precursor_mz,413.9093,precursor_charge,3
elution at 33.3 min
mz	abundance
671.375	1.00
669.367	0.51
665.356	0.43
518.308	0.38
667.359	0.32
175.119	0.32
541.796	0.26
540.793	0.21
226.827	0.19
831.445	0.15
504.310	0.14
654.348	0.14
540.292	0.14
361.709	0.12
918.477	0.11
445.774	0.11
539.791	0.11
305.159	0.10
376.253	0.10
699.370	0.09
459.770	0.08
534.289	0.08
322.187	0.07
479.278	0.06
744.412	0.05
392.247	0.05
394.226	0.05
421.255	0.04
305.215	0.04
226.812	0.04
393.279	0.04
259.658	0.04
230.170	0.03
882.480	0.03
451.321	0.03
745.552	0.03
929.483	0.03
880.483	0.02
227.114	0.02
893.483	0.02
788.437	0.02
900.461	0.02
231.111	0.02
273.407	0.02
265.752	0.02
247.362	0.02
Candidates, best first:
  [TMTpro]-SSSRPVFR - firm
Mods: a TMTpro tag on the N-terminus; Elemental formula: C48[13C]7H91N15[15N]2O15; Mass error: +0.4 ppm; Backbone bonds with an ion: 6 of 7; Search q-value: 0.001; Measured neutral mass: 1238.706 Da; Residues the ladder does not order: S3-R4
Fragment ions: y1 at 175.119, y4²⁺ at 259.658, y2-NH3 at 305.159, whole tag at 305.215, y2 at 322.187, b4²⁺ at 361.709, b1 at 392.247, y3 at 421.255, b6²⁺ at 459.770, b2 at 479.278, y4 at 518.308, y6-NH3 at 744.412, y7-NH3 at 831.445

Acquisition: The protease here was trypsin. Data were collected on Orbitrap Fusion Lumos.